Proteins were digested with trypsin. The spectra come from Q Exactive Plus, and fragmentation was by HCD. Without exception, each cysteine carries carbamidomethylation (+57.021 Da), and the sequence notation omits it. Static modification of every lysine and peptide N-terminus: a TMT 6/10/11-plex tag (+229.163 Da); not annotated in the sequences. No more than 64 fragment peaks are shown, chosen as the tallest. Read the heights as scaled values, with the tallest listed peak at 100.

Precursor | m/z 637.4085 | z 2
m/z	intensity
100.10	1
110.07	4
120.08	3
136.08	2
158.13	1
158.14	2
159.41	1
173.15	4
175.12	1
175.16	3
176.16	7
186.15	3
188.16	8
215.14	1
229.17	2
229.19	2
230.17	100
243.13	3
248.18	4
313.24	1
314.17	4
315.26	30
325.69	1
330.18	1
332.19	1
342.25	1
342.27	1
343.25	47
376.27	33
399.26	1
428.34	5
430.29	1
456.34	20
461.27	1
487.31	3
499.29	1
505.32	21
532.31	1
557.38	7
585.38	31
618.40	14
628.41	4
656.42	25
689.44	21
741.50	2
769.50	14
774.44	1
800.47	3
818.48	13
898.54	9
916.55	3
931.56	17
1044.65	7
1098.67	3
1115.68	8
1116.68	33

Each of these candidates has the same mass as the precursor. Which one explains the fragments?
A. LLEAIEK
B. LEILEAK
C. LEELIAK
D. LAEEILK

A = LLEAIEK.

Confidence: almost certain
Marked peaks:
215.14	internal LE-CO
230.17	intact tag
243.13	internal LE
314.17	internal LEA
315.26	a1
343.25	b1
376.27	y1
428.34	a2
456.34	b2
487.31	y2-H2O
505.32	y2
557.38	a3
585.38	b3
618.40	y3
656.42	b4
689.44	y4
741.50	a5
769.50	b5
800.47	y5-H2O
818.48	y5
898.54	b6
931.56	y6